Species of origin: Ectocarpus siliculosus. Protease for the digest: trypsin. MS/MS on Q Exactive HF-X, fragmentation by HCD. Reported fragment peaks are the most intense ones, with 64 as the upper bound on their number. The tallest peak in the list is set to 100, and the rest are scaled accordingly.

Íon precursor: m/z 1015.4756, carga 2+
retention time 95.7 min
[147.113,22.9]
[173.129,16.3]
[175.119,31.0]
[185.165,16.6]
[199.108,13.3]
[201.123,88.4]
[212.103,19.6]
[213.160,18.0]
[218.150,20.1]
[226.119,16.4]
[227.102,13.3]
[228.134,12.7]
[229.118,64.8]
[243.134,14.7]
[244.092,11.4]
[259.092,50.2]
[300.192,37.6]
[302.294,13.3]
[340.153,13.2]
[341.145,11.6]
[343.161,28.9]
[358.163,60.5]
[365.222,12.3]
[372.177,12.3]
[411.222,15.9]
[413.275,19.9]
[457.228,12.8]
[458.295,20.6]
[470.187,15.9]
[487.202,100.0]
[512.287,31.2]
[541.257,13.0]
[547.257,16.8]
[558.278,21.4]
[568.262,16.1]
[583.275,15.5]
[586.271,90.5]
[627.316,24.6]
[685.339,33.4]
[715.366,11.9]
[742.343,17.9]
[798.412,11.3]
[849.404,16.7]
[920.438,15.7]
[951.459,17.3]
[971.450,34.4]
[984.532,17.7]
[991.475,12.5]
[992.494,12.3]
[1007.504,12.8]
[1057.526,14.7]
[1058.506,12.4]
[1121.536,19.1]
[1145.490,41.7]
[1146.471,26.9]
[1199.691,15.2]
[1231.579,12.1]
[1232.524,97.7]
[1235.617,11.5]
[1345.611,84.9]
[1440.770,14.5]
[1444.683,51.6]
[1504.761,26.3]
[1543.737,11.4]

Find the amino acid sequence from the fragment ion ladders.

Precursor neutral mass is 2028.937 Da (m/z 1015.4756, charge state 2+).

The y series is read from the C-terminus and starts from water plus a proton (19.018):
y1 147.113: +128.095 = K
y2 218.150: +71.037 = A
y3 365.222: +147.072 = F
y4 512.287: +147.065 = F
y5 627.316: +115.029 = D
y6 742.343: +115.027 = D
y8 971.450: +229.107 = a gap (could be Q + T, in either order)
y 1145.490: +174.040 = residues not identified by this step
y 1232.524: +87.034 = S
y 1345.611: +113.087 = L/I
y 1444.683: +99.072 = V
y 1543.737: +99.054 = V
The last y ion falls 486.21 short of MH+, which corresponds to residues not identified by this step

The b series is read from the N-terminus and starts from a proton (1.007):
b2 229.118: +228.111 = a gap (could be D + L/I, or E + V, or M + P, in either order)
b3 358.163: +129.045 = E
b4 487.202: +129.039 = E
b5 586.271: +99.069 = V
b6 685.339: +99.068 = V
b7 798.412: +113.073 = L/I

So far the sequence reads [228.111 Da]EEVVLS[174.040 Da][229.107 Da]DDFFAK, with masses in place of the unread parts. Each L may be isoleucine.

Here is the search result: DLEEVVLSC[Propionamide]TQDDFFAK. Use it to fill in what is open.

The gap of 228.111 is DL, calculated 228.111.
The gap of 174.040 is C[Propionamide], calculated 174.046.
The gap of 229.107 is TQ, calculated 229.106.
Calculated mass 2028.935 Da; observed 2028.937 Da.

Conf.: fairly high, 90%
Peak labels: y1 at 147.113; internal VL-28 at 185.165; a2 at 201.123; internal VL at 213.160; y2 at 218.150; b2 at 229.118; internal LE at 243.134; internal QD at 244.092; internal EE at 259.092; internal VLS at 300.192; b3-18 at 340.153; b3 at 358.163; y3 at 365.222; internal LEE at 372.177; internal EEVV at 457.228; b4 at 487.202; y4 at 512.287; a5 at 558.278; b5-18 at 568.262; b5 at 586.271; y5 at 627.316; b6 at 685.339; y6 at 742.343; b7 at 798.412; y8 at 971.450; y9 at 1145.490; y10 at 1232.524; y11 at 1345.611; y12 at 1444.683; y13 at 1543.737